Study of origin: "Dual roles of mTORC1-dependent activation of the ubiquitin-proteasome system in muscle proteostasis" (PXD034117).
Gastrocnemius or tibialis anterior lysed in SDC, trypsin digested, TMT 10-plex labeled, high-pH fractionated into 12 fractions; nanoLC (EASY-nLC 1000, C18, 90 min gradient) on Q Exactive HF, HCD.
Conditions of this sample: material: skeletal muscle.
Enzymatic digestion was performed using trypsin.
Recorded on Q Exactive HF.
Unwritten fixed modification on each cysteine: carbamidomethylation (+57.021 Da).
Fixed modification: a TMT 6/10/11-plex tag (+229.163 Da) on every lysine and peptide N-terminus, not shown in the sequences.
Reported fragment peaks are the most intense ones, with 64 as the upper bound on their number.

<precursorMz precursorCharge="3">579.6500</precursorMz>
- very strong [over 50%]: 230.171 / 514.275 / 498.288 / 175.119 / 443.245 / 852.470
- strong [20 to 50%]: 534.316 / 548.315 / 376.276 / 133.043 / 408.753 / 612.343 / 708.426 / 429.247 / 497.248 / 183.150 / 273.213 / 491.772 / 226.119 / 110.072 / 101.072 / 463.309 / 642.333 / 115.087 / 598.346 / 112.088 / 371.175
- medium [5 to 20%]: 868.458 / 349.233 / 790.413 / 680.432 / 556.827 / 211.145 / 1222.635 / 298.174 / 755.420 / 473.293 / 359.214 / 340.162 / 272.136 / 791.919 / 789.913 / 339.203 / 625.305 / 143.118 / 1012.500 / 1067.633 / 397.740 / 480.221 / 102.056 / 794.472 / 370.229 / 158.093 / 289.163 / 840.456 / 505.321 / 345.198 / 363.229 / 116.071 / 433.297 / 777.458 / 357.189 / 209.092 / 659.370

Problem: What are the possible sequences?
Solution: ERPLCPLQPQNR
ID confidence: 90%

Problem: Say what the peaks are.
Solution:
230.171 → intact tag
514.275 → y4
498.288 → b2-17
175.119 → y1
443.245 → b5^2+
852.470 → y7
548.315 → b7^2+
133.043 → imm. C(cam)
612.343 → b8^2+
708.426 → b4-17
497.248 → y4-17
183.150 → internal-PL-28
491.772 → b6^2+
226.119 → internal-QP
101.072 → imm. Q
642.333 → y5
112.088 → imm. R-17
371.175 → internal-PLC
868.458 → b5-17
211.145 → internal-PL
1222.635 → y10
298.174 → b3-17^2+
755.420 → y6
359.214 → b1
340.162 → internal-PQN
272.136 → y2-17
339.203 → internal-PLQ
625.305 → y5-17
1012.500 → y8
102.056 → imm. E
158.093 → y1-17
289.163 → y2
363.229 → b4^2+